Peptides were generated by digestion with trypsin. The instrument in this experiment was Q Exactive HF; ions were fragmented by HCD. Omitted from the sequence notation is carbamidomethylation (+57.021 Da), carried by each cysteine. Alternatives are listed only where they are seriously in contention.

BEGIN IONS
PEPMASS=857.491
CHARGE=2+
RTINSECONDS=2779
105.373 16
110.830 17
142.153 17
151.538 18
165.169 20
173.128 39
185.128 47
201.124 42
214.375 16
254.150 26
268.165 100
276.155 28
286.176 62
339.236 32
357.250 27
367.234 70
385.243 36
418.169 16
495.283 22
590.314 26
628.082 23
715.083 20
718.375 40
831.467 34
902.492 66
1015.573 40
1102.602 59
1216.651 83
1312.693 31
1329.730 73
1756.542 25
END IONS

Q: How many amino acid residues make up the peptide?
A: Number of residues: 16.

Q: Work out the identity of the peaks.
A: 173.128: internal TV-28, 185.128: b2, 201.124: internal TV, 268.165: b3-18, 276.155: y2, 286.176: b3, 357.250: a4, 367.234: b4-18, 385.243: b4, 590.314: y5, 718.375: y6, 902.492: y8, 1015.573: y9, 1102.602: y10, 1216.651: y11, 1329.730: y12

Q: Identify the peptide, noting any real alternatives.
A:
- LATVINSLALQNSIEK - 99%

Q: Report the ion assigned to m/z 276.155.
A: m/z 276.155 is y2: the last 2 residues (EK), charge 1+.

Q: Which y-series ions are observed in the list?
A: y2, y5, y6, y8, y9, y10, y11 and y12.

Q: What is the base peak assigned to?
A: The ion observed at m/z 268.165 is b3-18. It represents the first 3 residues (LAT), charge 1+ after loss of water.

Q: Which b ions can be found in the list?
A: b2, b3 and b4.